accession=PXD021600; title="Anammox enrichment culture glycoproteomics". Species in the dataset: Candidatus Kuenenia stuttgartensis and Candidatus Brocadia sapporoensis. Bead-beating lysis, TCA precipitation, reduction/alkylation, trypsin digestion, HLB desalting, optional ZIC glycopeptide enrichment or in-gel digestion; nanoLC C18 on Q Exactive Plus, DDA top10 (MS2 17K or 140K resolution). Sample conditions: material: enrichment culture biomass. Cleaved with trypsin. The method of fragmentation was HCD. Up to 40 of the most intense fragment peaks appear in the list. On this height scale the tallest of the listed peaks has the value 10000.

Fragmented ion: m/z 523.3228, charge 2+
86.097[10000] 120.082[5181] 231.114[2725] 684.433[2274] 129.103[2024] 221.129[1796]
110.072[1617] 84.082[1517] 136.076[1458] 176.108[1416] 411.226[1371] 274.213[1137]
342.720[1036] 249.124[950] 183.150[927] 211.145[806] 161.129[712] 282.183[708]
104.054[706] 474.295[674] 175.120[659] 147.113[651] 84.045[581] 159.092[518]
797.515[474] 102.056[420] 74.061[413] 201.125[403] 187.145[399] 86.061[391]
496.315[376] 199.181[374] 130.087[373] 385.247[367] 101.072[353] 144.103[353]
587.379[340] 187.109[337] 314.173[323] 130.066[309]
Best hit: FTLPLAE[+14.0157]LK
Probability: 45%
Could also be: something else, probability 55%
Labelled peaks: 86.097 is immonium L/I | 120.082 is immonium F | 231.114 is b2-H2O | 684.433 is y6 | 129.103 is y1-H2O | 221.129 is a2 | 84.082 is immonium K-NH3 | 342.720 is y6^2 | 249.124 is b2 | 183.150 is LP-CO internal | 211.145 is LP internal | 282.183 is PLA internal | 474.295 is y4 | 147.113 is y1 | 797.515 is y7 | 74.061 is immonium T | 130.087 is y1-NH3 | 385.247 is y3-H2O | 587.379 is y5